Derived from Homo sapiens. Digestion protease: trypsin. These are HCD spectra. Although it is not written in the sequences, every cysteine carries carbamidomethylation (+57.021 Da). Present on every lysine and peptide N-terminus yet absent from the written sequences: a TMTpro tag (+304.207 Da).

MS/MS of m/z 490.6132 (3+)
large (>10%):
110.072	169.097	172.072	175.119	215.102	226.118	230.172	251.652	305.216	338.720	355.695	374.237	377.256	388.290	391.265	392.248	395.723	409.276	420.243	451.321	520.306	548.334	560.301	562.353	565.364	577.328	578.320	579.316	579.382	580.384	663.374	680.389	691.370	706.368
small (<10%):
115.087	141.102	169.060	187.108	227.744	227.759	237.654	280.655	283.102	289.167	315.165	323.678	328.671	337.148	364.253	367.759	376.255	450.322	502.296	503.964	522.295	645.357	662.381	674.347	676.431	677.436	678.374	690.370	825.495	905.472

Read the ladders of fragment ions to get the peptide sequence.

The precursor ion (m/z 490.6132, charge 3+) has a neutral mass of 1468.818 Da.

The y series is read from the C-terminus and starts from water plus a proton (19.018):
y1 451.321: +432.303 = K(+304.21)
y2 565.364: +114.043 = N
y3 680.389: +115.025 = D
Last y -> MH+ (whole peptide): 789.44 = a stretch that the mass alone does not identify

b ions: N-terminus first, starting mass one proton (1.007):
b1 392.248: +391.241 = S with the terminal +304.21
b2 520.306: +128.058 = Q
b3 577.328: +57.022 = G
b4 691.370: +114.042 = N
b6 905.472: +214.102 = a gap that could be D + V
MH+ - H2O - last b ion: 546.34 = a gap that could be K(+304.21) + N

Given the precursor mass, the b ion at 691.370 and the y ion at 680.389 break bonds that are 99.07 apart: V

The peptide SQGNVDNK is the match, with a theoretical mass of 1468.813 Da.

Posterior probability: 0.99
What each peak is:
451.321 y1
565.364 y2
680.389 y3
392.248 b1
520.306 b2
577.328 b3
691.370 b4
905.472 b6
548.334 y2-NH3
662.381 y3-H2O
502.296 b2-H2O
560.301 b3-NH3
674.347 b4-NH3
364.253 a1
663.374 a4
172.072 internal GN
187.108 internal VD-CO
215.102 internal VD
305.216 cleaved tag